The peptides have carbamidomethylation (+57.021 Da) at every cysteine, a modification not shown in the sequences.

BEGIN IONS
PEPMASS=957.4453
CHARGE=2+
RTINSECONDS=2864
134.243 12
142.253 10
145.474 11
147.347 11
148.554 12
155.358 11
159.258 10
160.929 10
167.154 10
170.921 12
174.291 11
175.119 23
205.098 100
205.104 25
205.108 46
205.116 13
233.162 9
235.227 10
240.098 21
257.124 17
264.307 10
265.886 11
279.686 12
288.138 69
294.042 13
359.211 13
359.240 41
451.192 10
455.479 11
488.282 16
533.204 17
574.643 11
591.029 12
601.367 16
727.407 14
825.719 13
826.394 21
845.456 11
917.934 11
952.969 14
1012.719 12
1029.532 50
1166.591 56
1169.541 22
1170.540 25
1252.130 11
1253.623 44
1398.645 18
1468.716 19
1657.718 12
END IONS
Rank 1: (ac)-M(ox)QQSQSHGQNEIEALR 99%
Modified residues: acetylation on the N-terminus and oxidation on M1; Chemical formula: C76H124N26O30S; Mass error: +3.3 ppm; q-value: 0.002; Precursor neutral mass: 1912.876 Da; Residues whose order the peaks leave open: M1-Q3, G8-E11, A14-L15
Annotation: 175.119 y1, 359.240 y3, 488.282 y4, 533.204 b4, 601.367 y5, 1029.532 y9, 1166.591 y10, 1253.623 y11, 1468.716 y13

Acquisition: The digest was prepared with trypsin. The spectra were recorded on Q Exactive.